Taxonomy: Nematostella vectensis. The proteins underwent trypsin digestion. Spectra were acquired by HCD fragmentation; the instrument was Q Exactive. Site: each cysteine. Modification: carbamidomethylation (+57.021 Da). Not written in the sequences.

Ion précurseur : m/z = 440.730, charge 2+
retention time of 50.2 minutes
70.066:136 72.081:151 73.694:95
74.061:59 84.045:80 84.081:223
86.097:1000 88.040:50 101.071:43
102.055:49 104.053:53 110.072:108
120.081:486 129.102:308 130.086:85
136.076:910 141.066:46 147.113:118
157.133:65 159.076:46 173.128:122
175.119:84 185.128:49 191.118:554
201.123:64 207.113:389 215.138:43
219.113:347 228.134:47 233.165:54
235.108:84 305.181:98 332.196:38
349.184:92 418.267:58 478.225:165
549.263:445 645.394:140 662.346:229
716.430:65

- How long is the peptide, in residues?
  8 residues in total.

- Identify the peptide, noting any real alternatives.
  AFIAESSR
Posterior probability: 0.99

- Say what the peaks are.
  {"imm(E-H2O)": 84.045, "imm(L/I)": 86.097, "imm(E)": 102.055, "imm(F)": 120.081, "IA-CO internal": 157.133, "y1": 175.119, "IA internal": 185.128, "a2": 191.118, "b2": 219.113, "b3": 332.196, "y3": 349.184, "y4": 478.225, "y5": 549.263, "y6": 662.346}